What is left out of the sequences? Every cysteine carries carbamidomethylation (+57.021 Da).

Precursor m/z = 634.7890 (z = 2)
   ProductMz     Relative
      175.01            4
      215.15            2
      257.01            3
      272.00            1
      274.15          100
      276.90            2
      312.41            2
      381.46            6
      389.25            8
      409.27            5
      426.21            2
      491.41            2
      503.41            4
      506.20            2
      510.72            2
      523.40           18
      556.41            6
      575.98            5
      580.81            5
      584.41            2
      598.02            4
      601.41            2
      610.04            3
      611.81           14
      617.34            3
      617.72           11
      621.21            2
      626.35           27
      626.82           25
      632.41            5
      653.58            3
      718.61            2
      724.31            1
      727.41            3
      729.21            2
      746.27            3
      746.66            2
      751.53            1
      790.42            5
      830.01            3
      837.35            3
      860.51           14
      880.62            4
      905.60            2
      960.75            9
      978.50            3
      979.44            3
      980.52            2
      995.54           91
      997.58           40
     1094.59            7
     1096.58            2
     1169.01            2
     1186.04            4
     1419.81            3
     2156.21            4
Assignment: TGLHNNNEDVR (confidence 99%)
Modifications: none; Calculated monoisotopic mass: 1267.5905 Da; Precursor error: -21.3 ppm; Explained intensity: 63%; Bond coverage: 9 of 10; Source protein: SH3-like and AMIN domains-containing (dnl_08290, A0A975B4F1); Location: 261-271; Observed mass: 1267.563 Da; Order taken from the database: G2-L3
Matched peaks:
- y2, 274.15
- b9, 995.54
- y8, 997.58
- b5, 523.40
- y7, 860.51
- y3, 389.25
- b10, 1094.59
- a4, 381.46
- y5, 632.41
- b4, 409.27
- b8, 880.62
- y8-H2O, 979.44
- b9-NH3, 978.50
- y10++, 584.41
- b5-NH3, 506.20
- b7, 751.53

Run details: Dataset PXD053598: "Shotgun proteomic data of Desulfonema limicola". Source species: Desulfonema limicola str. Jadebusen. Conditions of this sample: strain: Jadebusen; material: cells; extract: whole-cell urea/thiourea lysate, tryptic in-solution digest (shotgun). The digest was prepared with trypsin. Spectrometer: Bruker Daltonics amaZon series. Fragment masses are of low resolution, good to about 0.5 m/z.